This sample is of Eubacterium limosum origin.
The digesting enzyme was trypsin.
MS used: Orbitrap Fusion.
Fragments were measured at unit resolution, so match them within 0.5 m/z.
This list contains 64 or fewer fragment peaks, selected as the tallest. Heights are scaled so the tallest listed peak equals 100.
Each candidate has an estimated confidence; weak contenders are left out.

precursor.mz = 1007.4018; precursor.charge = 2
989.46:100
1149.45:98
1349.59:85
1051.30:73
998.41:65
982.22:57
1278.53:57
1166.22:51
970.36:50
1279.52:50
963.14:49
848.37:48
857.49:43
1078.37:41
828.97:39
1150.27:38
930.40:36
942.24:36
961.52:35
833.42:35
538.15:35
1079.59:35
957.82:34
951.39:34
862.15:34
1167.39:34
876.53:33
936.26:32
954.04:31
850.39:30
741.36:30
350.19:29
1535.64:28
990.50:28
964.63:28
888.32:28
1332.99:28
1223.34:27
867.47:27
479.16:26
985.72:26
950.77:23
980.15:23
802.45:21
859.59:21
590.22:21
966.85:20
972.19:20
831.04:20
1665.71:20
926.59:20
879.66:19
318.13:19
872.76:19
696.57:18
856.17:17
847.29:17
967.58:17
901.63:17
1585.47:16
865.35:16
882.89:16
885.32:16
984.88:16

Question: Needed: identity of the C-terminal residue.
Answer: Lysine, symbol K.

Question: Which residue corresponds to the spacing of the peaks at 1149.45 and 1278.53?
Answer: A gap of 129.08 fits glutamate (E), residue mass 129.04.

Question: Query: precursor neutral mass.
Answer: It comes to 2012.789 Da, via (m/z − 1.00728) × 2.

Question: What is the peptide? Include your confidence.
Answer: YADEGEAEADDGNSGSQGNK (confidence 99%)

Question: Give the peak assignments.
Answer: 318.13 is y3; 590.22 is y6; 848.37 is y9; 1078.37 is y11; 1149.45 is y12; 1278.53 is y13; 1349.59 is y14; 1535.64 is y16; 350.19 is b3; 479.16 is b4; 865.35 is b8; 936.26 is b9; 1051.30 is b10; 1223.34 is b12; 847.29 is b8-H2O; 998.41 is p-H2O++; 1150.27 is y12 isotope; 1279.52 is y13 isotope